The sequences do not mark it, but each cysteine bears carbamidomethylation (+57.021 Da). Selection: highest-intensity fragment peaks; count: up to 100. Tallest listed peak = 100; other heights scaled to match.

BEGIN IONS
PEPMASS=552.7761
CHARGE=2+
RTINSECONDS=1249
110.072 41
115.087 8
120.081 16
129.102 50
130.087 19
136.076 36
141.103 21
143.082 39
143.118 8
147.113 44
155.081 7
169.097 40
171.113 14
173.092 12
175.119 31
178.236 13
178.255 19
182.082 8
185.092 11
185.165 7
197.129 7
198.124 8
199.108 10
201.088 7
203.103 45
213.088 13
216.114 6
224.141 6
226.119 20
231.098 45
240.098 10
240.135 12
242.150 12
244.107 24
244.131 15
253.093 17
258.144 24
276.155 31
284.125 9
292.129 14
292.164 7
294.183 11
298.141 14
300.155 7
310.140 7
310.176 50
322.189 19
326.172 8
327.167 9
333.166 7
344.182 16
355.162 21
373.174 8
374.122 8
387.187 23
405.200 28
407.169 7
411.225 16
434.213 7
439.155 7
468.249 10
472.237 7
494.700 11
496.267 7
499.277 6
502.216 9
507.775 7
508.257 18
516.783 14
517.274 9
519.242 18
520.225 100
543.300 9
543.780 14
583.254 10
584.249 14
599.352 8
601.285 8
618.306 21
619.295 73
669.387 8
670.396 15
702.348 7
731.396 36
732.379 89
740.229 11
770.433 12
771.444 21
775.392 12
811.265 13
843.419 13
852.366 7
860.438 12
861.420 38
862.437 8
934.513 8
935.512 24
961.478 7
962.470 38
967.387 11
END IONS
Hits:
- AATELVN[+0.9840]EEK [0.98]
Chemical formula: C46H77N11O20
Share of listed intensity explained: 42%
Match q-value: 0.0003
Protein: Dissimilatory sulfite reductase B (Moth_1599, Q2RI34)
Precursor neutral mass: 1103.538 Da
Marked peaks:
115.087: a2
129.102: y1-18
130.087: y1-17
143.082: b2
147.113: y1
226.119: b3-18
244.131: b3
258.144: y2-18
276.155: y2
326.172: internal TEL-18
344.182: internal TEL
355.162: b4-18
373.174: b4
374.122: internal N[+0.9840]EE
387.187: y3-18
405.200: y3
468.249: b5-18
502.216: y4-18
508.257: y9-18(2+)
520.225: y4
601.285: y5-18
619.295: y5
732.379: y6
843.419: y7-18
861.420: y7
962.470: y8

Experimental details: The sample analysed here came from Moorella thermoacetica ATCC 39073. Enzymatic digestion was performed using trypsin. The instrument was Orbitrap Fusion Lumos, and the fragmentation method was HCD.